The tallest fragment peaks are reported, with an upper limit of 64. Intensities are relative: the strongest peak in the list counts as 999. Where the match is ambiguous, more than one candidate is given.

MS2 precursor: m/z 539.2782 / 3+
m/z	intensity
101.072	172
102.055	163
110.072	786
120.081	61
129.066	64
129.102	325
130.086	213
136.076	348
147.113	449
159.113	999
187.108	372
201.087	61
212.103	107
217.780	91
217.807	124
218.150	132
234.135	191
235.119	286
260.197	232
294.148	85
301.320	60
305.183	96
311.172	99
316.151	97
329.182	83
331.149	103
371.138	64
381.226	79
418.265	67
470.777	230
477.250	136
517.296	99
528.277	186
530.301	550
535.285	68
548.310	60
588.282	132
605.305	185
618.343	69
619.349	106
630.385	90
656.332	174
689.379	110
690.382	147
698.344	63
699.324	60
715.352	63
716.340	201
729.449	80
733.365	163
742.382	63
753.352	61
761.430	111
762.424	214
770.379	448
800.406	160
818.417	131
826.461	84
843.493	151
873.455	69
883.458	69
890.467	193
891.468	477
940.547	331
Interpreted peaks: y1 = 147.11, y2 = 218.15, y4 = 477.25, y5 = 605.31, y6 = 733.37, b4 = 528.28, b5 = 656.33, b6 = 770.38, b7 = 883.46, y1-18 = 129.10, y1-17 = 130.09, y3-17 = 329.18, y5-17 = 588.28, y6-17 = 716.34, b3-18 = 381.23, b6-17 = 753.35, a1 = 102.06, a6 = 742.38, immonium Q = 101.07
Ranking:
  ERLEQNLQQMQAK (0.99)
PTMs: none | Elemental formula: C66H114N22O23S | Monoisotopic mass: 1614.8148 Da | Precursor error: -1.2 ppm | Explained intensity: 30% | Protein: Nucleoprotein TPR (Tpr, F6ZDS4) | Location: 1358-1370 | Organism: Mus musculus | Observed mass: 1614.813 Da
Another precursor seems to contribute: HPNVIQELK (2+), giving b2 = 235.12, y2 = 260.20, y4 = 517.30, y5 = 630.39, y6 = 729.45, b7 = 818.42, y7 = 843.49, y8 = 940.55

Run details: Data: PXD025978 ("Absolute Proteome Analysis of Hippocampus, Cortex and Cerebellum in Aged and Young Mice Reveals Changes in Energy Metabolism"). Organism of origin: Mus musculus. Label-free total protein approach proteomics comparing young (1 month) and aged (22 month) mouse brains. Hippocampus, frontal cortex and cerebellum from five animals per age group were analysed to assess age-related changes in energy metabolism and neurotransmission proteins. Experimental condition: strain: C57BL/10J; extract: SDS lysate, MED FASP LysC and trypsin digest. Digest: trypsin. Instrument = Q Exactive HF; fragmentation = HCD.